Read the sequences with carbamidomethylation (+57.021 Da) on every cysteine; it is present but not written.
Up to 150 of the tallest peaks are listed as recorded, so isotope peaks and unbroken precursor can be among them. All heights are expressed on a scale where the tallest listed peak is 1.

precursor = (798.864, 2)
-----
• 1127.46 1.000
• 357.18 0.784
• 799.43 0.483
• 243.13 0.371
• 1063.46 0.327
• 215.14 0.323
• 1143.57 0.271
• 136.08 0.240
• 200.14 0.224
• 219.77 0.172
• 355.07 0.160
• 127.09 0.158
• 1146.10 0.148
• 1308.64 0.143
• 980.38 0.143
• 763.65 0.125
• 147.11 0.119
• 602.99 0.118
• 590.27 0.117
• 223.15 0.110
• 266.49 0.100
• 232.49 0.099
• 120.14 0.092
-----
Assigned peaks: 147.11 -> y1, 590.27 -> y5, 980.38 -> y8, 1127.46 -> y9, 243.13 -> b2, 357.18 -> b3, 1063.46 -> y9-CH4SO, 215.14 -> a2
Hits:
  LENIFENM(ox)GQEEK | confident, 99%
PTMs: oxidation on M8
Calculated mass: 1595.7137 Da
Intensity explained: 55%
Bond coverage: 6 of 12
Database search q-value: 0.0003
Source protein: Translation initiation factor IF-2 (infB, Q9HV55)
Measured neutral mass: 1595.713 Da
Order not fixed by the main ion series: L1-E2, E6-M8, G9-E12

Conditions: Sample from Pseudomonas aeruginosa BWHPSA046. enzyme=trypsin. Acquired on Q Exactive Plus. These are deconvoluted peaks, so an ion of higher charge, the precursor included, can appear at its 1+ m/z.